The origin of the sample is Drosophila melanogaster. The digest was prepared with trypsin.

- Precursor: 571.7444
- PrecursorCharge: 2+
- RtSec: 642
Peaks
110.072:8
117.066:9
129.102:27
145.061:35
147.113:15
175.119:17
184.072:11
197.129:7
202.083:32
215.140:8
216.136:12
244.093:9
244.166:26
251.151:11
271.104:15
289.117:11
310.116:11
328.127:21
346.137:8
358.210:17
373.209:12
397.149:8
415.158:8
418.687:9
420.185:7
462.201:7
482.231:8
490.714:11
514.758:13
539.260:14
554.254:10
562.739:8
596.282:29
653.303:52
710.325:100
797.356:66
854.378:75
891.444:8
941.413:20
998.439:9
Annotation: 175.119 (y1 +R), 539.260 (y5), 596.282 (y6 +G), 653.303 (y7 +G), 710.325 (y8 +G), 797.356 (y9 +S), 854.378 (y10 +G), 941.413 (y11 +S), 998.439 (y12 +G), 145.061 (b2 +SG), 202.083 (b3 +G), 289.117 (b4 +S), 346.137 (b5 +G), 418.687 (y10-H2O²⁺), 462.201 (y11-H2O²⁺), 490.714 (y12-H2O²⁺), 184.072 (b3-H2O), 271.104 (b4-H2O), 328.127 (b5-H2O), 415.158 (b6-H2O), 117.066 (a2), 562.739 (precursor-H2O²⁺)
Best hit: SGGSGSGGGGGSYR [very strong, 99%]
Calculated monoisotopic mass: 1141.4748 Da
Explained intensity: 72%
Cleavages seen: 9 of 13
Order not fixed by the main ion series: S1-G2, G10-Y13